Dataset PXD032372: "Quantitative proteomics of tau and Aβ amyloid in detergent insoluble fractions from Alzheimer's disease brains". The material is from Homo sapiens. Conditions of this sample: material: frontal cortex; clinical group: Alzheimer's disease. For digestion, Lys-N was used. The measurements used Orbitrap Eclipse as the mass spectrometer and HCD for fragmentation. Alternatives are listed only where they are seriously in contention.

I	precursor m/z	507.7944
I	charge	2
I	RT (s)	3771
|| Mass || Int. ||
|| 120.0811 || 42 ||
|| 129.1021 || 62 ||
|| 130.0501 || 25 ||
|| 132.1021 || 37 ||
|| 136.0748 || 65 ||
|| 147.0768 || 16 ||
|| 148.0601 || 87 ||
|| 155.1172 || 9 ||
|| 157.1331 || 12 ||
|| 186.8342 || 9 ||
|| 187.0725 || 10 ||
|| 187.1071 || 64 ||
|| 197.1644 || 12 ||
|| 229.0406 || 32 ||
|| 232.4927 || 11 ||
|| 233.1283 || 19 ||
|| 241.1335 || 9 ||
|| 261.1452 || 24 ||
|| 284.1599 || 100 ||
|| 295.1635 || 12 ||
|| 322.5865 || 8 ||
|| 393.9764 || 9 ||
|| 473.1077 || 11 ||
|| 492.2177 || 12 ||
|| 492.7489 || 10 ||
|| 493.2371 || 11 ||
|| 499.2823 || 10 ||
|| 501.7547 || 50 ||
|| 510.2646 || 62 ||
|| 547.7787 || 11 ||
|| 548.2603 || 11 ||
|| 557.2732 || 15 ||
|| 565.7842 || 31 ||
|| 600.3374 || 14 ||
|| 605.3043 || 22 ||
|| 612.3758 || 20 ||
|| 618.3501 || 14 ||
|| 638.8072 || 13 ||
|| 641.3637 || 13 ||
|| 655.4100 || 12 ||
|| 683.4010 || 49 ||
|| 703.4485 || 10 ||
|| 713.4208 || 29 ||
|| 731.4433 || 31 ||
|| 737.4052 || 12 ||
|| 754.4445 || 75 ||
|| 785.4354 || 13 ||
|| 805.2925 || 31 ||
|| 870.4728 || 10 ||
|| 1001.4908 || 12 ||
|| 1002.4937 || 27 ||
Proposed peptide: KQEILAALE [secure]
PTMs: none
Chemical formula: C45H79N11O15
Precursor mass error: -1.4 ppm
Intensity explained: 24%
Bond coverage: 5 of 8
Species: Homo sapiens
Measured neutral mass: 1013.574 Da
Peak annotations: y1 = 148.0601, b7 = 754.4445, b6 = 683.4010, y1-H2O = 130.0501, y2 = 261.1452, b5 = 612.3758, b7-NH3 = 737.4052, a6 = 655.4100, b4 = 499.2823